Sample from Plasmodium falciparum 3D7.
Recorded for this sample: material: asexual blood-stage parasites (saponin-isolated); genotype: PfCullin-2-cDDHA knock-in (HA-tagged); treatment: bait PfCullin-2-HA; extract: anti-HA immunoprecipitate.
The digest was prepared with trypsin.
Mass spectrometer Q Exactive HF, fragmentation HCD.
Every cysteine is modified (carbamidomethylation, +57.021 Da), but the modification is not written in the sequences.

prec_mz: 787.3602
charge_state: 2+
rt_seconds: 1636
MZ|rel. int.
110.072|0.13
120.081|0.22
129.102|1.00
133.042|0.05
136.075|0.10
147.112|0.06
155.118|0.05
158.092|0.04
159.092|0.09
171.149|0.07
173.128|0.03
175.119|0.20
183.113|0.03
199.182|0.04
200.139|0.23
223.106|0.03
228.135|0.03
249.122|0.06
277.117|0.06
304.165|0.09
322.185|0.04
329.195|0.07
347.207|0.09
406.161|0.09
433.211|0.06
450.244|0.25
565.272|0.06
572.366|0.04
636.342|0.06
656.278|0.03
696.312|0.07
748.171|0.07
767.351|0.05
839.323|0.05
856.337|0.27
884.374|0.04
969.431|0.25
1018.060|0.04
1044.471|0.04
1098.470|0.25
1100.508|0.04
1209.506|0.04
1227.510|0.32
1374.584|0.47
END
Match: AKFEELCMDQFR
Match confidence: 0.99
Mods: only the fixed ones | Intensity explained: 60% | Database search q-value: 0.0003 | Protein match: Heat shock 70 kDa protein (PF3D7_0831700, K7NTP5) | Location: 331-342 | Organism: Plasmodium falciparum | Precursor neutral mass: 1572.706 Da | Stretches of unproven order: A1-K2
Peaks accounted for: 120.08 imm F; 133.04 imm C(cam); 158.09 y1-NH3; 175.12 y1; 183.11 b2-NH3; 200.14 b2; 249.12 internal FE-CO; 277.12 internal FE; 322.19 y2; 329.20 b3-H2O; 347.21 b3; 406.16 internal FEE; 450.24 y3; 565.27 y4; 696.31 y5; 839.32 y6-NH3; 856.34 y6; 969.43 y7; 1098.47 y8; 1209.51 y9-H2O; 1227.51 y9; 1374.58 y10